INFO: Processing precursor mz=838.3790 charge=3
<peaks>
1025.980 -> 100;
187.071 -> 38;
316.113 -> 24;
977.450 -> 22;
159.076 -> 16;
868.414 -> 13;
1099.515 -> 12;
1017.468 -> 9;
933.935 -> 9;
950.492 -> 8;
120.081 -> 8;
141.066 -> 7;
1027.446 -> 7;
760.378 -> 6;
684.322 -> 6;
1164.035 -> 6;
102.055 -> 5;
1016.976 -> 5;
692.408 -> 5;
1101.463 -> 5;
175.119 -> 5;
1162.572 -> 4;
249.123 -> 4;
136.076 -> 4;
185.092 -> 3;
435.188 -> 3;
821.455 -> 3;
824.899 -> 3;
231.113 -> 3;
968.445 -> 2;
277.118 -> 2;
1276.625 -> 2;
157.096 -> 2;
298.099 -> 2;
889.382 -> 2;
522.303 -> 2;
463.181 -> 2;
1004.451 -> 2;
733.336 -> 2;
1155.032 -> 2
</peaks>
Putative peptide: GEEFPSMSESRNPDEEGLFTVR
Est. probability: 99%
Theoretical neutral mass: 2512.1176 Da
Explained intensity: 91%
Cleavages seen: 15 of 21
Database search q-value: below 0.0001
Measured neutral mass: 2512.115 Da
Annotation: 102.055 is immonium E; 120.081 is immonium F; 157.096 is internal PS-CO; 159.076 is a2+; 175.119 is y1+; 185.092 is internal PS; 187.071 is b2+; 231.113 is internal FT-H2O; 249.123 is internal FT; 277.118 is internal EF; 298.099 is b3-H2O+; 316.113 is b3+; 435.188 is a4+; 463.181 is b4+; 522.303 is y4+; 692.408 is y6+; 760.378 is y13++; 821.455 is y7+; 824.899 is y14++; 868.414 is y15++; 933.935 is y16++; 950.492 is y8+; 968.445 is y17-H2O++; 977.450 is y17++; 1016.976 is y18-H2O++; 1017.468 is y18-NH3++; 1025.980 is y18++; 1099.515 is y19++; 1155.032 is y20-H2O++; 1162.572 is y10+; 1164.035 is y20++; 1276.625 is y11+

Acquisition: Protease: trypsin. The instrument used was Orbitrap Exploris 480.